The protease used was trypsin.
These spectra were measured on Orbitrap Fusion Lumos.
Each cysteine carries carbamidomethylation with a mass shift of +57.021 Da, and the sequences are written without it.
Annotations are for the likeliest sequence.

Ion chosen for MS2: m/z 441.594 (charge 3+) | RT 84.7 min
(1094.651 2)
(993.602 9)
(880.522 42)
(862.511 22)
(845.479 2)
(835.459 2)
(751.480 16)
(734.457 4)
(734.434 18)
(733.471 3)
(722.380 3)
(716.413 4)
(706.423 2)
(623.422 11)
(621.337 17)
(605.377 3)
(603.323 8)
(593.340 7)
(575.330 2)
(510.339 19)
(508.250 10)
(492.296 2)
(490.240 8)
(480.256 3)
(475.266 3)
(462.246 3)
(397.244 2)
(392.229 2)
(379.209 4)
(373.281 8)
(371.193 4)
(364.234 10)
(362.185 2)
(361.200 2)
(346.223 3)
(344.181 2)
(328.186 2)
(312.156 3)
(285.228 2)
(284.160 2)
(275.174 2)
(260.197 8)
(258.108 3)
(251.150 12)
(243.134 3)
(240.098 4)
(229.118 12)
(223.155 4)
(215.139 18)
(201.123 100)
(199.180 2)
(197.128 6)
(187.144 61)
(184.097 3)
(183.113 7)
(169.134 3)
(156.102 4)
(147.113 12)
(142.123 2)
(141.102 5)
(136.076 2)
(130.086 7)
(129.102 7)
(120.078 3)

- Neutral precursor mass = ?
  1321.760 Da. Working: subtract the proton mass 1.00728 from the m/z, then multiply by 3.

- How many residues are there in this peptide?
  Residues: 11.

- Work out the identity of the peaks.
  147.113 y1 +K, 260.197 y2 +L, 373.281 y3 +L, 187.144 y3(2+), 510.339 y4 +H, 623.422 y5 +L, 751.480 y6 +Q, 880.522 y7 +E, 993.602 y8 +L, 1094.651 y9 +T, 229.118 b2 +DL, 129.102 y1-H2O, 130.086 y1-NH3, 734.457 y6-NH3, 862.511 y7-H2O, 312.156 b3-H2O, 201.123 a2, 197.128 int(LT-H2O), 215.139 int(LT), 223.155 int(LH-CO), 240.098 int(EQ-H2O), 243.134 int(LE), 251.150 int(LH), 258.108 int(EQ), 344.181 int(TLE), 364.234 int(LHL), 371.193 int(LEQ), 379.209 int(QLH), 508.250 int(EQLH)

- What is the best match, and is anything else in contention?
  DLTLEQLHLLK (99%)

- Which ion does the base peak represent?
  The ion a2 gives the peak at m/z 201.123; it corresponds to the first 2 residues (DL), charge 1+, minus CO.

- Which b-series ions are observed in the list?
  b2.